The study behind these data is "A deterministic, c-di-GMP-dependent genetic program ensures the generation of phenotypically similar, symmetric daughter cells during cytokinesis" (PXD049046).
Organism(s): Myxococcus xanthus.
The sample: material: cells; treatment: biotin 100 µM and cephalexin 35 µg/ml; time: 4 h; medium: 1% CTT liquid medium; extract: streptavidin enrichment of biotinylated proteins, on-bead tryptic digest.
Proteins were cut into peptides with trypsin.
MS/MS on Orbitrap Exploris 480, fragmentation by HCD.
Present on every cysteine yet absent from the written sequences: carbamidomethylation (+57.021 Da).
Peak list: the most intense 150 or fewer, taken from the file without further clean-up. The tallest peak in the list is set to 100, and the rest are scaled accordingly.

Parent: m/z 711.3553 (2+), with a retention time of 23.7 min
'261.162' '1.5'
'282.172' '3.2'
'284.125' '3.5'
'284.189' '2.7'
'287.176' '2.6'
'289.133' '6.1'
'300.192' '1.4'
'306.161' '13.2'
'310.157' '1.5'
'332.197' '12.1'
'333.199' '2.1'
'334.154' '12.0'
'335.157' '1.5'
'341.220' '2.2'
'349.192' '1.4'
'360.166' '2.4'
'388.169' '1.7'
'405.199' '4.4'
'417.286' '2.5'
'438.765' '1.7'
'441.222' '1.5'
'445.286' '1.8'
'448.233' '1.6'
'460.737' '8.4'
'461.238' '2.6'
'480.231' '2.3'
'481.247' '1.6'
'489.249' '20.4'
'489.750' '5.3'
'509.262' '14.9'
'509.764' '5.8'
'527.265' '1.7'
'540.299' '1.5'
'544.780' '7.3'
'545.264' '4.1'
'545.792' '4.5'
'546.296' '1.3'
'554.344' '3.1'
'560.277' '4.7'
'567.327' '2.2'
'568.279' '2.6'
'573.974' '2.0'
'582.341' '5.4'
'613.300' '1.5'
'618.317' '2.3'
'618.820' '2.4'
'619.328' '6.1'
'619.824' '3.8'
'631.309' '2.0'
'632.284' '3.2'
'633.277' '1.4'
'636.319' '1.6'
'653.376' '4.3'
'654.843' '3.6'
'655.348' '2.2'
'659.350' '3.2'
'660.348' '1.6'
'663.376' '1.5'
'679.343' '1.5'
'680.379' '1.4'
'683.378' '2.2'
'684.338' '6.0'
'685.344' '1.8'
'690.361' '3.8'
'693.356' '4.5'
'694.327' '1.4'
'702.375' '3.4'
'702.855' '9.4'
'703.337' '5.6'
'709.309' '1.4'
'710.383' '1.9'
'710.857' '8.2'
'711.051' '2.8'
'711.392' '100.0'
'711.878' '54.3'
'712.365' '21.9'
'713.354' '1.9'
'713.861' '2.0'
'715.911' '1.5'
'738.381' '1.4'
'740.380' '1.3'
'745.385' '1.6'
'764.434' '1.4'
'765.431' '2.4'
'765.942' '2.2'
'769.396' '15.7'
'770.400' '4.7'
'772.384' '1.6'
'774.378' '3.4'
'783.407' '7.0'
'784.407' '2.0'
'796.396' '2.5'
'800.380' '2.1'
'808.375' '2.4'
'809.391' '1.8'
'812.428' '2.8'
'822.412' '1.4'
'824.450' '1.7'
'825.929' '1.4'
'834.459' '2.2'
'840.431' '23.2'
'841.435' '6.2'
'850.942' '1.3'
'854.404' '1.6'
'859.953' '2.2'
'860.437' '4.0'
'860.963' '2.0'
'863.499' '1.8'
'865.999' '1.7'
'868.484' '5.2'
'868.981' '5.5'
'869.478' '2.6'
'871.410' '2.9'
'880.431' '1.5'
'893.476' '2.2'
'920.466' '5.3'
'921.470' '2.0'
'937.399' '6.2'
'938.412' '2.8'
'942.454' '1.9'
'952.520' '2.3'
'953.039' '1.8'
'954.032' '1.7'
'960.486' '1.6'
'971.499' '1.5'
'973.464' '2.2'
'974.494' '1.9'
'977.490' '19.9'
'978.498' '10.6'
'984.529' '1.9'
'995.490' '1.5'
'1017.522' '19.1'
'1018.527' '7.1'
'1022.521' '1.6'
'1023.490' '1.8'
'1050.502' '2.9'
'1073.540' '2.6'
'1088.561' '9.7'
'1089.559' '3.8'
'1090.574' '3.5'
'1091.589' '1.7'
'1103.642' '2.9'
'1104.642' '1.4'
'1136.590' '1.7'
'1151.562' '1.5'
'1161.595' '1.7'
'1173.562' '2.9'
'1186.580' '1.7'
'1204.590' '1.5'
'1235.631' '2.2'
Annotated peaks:
- 349.192: y3 +MAK
- 613.300: y5 +YT
- 684.338: y6 +A
- 783.407: y7 +V
- 920.466: y8 +H
- 460.737: y8(2+)
- 1017.522: y9 +P
- 509.262: y9(2+)
- 1088.561: y10 +A
- 544.780: y10(2+)
- 1235.631: y11 +F
- 618.317: y11(2+)
- 334.154: b2 +WF
- 405.199: b3 +A
- 738.381: b6 +PHV
- 1073.540: b9 +AYT
- 306.161: a2
- 710.383: a6
- 702.855: prec-NH3(2+)
- 335.157: b2 iso1
- 461.238: y8(2+) iso1
- 509.764: y9(2+) iso1
- 618.820: y11(2+) iso1
- 685.344: y6 iso1
- 784.407: y7 iso1
- 921.470: y8 iso1
- 1018.527: y9 iso1
- 1089.559: y10 iso1
Sequences that fit:
#1 WFAPHVAYTMAK (confidence 99%)
Modified residues: none | Precursor error: -0.1 ppm | Explained intensity: 22% | Measured neutral mass: 1420.696 Da | Order not fixed by the main ion series: Y8-T9, M10-K12